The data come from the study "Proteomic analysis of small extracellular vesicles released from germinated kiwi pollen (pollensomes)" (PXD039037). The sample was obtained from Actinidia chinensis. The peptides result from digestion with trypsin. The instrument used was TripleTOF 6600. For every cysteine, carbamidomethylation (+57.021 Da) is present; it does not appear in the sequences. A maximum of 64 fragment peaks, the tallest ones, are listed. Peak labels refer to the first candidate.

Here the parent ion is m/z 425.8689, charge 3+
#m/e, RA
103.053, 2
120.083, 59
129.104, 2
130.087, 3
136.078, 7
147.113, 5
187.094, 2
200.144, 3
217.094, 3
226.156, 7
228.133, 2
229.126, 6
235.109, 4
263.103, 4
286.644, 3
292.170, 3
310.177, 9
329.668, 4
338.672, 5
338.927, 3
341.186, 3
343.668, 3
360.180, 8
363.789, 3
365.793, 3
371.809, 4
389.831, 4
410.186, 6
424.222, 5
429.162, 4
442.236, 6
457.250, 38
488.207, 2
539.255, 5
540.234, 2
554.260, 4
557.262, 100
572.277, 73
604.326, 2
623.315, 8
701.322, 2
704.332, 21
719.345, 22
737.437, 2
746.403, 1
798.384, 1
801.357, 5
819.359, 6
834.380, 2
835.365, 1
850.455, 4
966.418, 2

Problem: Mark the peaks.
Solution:
120.083  imm. F
129.104  y1-H2O
130.087  y1-NH3
136.078  imm. Y
147.113  y1
226.156  b2
229.126  y3++
235.109  int. DF-CO
263.103  int. DF
286.644  y4++
292.170  y2-H2O
310.177  y2
341.186  b3
343.668  b6-H2O++
360.180  y5++
410.186  b7++
424.222  b4-H2O
442.236  b4
457.250  y3
539.255  b5-H2O
540.234  b5-NH3
554.260  y4-H2O
557.262  b5
572.277  y4
701.322  y5-H2O
704.332  b6
719.345  y5
801.357  b7-H2O
819.359  b7
834.380  y6
966.418  b8

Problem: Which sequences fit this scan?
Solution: KPDTDFDFYK [0.99]

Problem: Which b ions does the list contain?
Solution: b2, b3, b4, b5, b6, b7 and b8.

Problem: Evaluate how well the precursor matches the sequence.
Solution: The m/z calculates to 425.8679, so the error is +2.3 ppm.